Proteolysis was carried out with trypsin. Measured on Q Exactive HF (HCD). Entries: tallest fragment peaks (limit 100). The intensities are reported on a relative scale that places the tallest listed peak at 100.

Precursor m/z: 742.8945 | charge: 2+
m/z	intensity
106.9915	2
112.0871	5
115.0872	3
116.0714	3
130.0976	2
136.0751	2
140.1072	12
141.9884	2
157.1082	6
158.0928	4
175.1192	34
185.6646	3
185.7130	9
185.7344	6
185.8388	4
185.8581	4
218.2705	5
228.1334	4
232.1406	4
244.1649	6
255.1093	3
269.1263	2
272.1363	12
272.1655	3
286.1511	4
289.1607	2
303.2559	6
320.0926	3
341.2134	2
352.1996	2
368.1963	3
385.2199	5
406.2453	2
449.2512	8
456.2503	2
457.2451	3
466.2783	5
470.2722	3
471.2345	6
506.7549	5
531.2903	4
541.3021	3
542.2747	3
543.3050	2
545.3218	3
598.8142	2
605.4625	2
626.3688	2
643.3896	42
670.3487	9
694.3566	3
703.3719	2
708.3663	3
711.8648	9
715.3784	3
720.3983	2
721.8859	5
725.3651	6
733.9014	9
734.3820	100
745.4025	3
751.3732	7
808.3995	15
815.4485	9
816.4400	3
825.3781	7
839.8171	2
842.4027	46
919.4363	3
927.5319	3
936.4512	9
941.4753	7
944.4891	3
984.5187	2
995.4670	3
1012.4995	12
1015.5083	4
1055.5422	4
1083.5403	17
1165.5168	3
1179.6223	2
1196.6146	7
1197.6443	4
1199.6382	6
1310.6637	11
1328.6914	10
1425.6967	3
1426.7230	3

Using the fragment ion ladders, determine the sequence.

The neutral mass of the precursor (m/z 742.8945, 2+) is 1483.774 Da.

The y-ion series, read from the C-terminus, with a start of 19.018 (water plus a proton):
y1 175.1192: +156.1014 = R
y2 289.1607: +114.0415 = N
y ion 643.3896: +354.2289 = residues left unassigned
y ion 815.4485: +172.0589 = possibly D + G
y ion 944.4891: +129.0406 = E
y ion 1015.5083: +71.0192 = A
y ion 1199.6382: +184.1299 = possibly A + L/I
y ion 1328.6914: +129.0532 = E
From the final y ion to the whole peptide (MH+): 156.09 = R

b ladder, read from the N-terminal end, beginning with a proton (1.007):
b2 286.1511: +285.1438 = possibly E + R, or V + W
b ion 470.2722: +184.1211 = possibly A + L/I
b ion 541.3021: +71.0299 = A
b ion 670.3487: +129.0466 = E
b ion 842.4027: +172.0540 = possibly D + G
b ion 941.4753: +99.0726 = V
b ion 1012.4995: +71.0242 = A
b ion 1083.5403: +71.0408 = A
b ion 1196.6146: +113.0743 = L/I
b ion 1310.6637: +114.0491 = N
What remains between the final b ion and the whole peptide (MH+, less water)? 156.11 = R

Partial sequence: RE[184.1211]AE[172.0540]VAALNR. L stands for leucine or isoleucine, which have the same mass.

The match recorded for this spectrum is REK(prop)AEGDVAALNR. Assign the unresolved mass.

184.1211 Da is K(prop), whose residues add up to 184.121.
172.0540 Da is GD, whose residues add up to 172.048.
Whole peptide: calculated 1483.774 Da, measured 1483.774.

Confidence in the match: 90%
Fragment assignments: 112.09: immonium R-NH3, 157.11: y1-H2O, 158.09: y1-NH3, 175.12: y1, 228.13: internal LN, 269.13: b2-NH3, 272.14: y2-NH3, 286.15: b2, 289.16: y2, 385.22: y3-NH3, 456.25: y4-NH3, 470.27: b3, 471.23: b8++, 506.75: b9++, 541.30: b4, 542.27: b10++, 598.81: b11++, 626.37: y6-NH3, 643.39: y6, 670.35: b5, 733.90: prec-H2O++, 734.38: prec-NH3++, 815.45: y8, 825.38: b7-NH3, 842.40: b7, 941.48: b8, 944.49: y9, 995.47: b9-NH3, 1012.50: b9, 1015.51: y10, 1055.54: a10, 1083.54: b10, 1179.62: b11-NH3, 1196.61: b11, 1199.64: y11, 1310.66: b12, 1328.69: y12